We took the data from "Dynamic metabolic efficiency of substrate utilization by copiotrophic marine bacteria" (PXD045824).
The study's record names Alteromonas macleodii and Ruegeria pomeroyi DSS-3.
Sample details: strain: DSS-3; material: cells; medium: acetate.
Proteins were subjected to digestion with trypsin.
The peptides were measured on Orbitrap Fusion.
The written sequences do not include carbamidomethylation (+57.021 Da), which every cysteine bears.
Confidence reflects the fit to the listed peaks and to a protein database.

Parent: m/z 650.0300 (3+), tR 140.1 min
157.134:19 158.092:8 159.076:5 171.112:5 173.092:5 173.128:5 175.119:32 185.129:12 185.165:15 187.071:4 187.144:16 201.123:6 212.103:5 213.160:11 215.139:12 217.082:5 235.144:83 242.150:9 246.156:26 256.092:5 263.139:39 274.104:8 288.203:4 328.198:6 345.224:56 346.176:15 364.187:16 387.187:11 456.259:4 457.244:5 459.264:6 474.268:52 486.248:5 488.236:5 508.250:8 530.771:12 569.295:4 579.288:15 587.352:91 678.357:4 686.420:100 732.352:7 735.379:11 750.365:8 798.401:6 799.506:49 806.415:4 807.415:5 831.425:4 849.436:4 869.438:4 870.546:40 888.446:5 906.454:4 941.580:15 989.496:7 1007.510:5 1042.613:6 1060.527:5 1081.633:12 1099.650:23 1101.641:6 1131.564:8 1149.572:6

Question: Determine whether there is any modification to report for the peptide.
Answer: The answer is no.

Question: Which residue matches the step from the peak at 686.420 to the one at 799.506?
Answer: A residue mass of 113.084, that of leucine or isoleucine (L/I), matches the observed gap of 113.086.

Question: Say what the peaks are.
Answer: 175.12 is y1; 288.20 is y2; 345.22 is y3; 474.27 is y4; 587.35 is y5; 686.42 is y6; 799.51 is y7; 870.55 is y8; 941.58 is y9; 1099.65 is y11; 263.14 is b2; 364.19 is b3; 750.37 is b7; 849.44 is b8; 906.45 is b9; 1007.51 is b10; 1149.57 is b12; 158.09 is y1-NH3; 328.20 is y3-NH3; 456.26 is y4-H2O; 457.24 is y4-NH3; 1081.63 is y11-H2O; 346.18 is b3-H2O; 459.26 is b4-H2O; 732.35 is b7-H2O; 831.43 is b8-H2O; 888.45 is b9-H2O; 989.50 is b10-H2O; 1060.53 is b11-H2O; 1131.56 is b12-H2O; 235.14 is a2; 157.13 is int AI-CO; 159.08 is int GT; 171.11 is int LG; 173.09 is int TA; 173.13 is int VT-CO; 185.13 is int AI; 185.17 is int IV-CO; 187.07 is int EG; 187.14 is int TL-CO; 201.12 is int VT; 213.16 is int IV; 215.14 is int TL; 217.08 is int DT; 256.09 is int GDT-H2O; 274.10 is int GDT; 387.19 is int TLGD

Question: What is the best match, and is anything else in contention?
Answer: {"YVTLGDTVGTAAIVLEGLR": "almost certain, 99%"}
Another precursor seems to contribute: LQFDMSAETDAGVAFDAR (3+, m/z 648.63): 242.15 is b2; 246.16 is y2; 508.25 is y4; 579.29 is y5; 678.36 is y6; 735.38 is y7; 806.42 is y8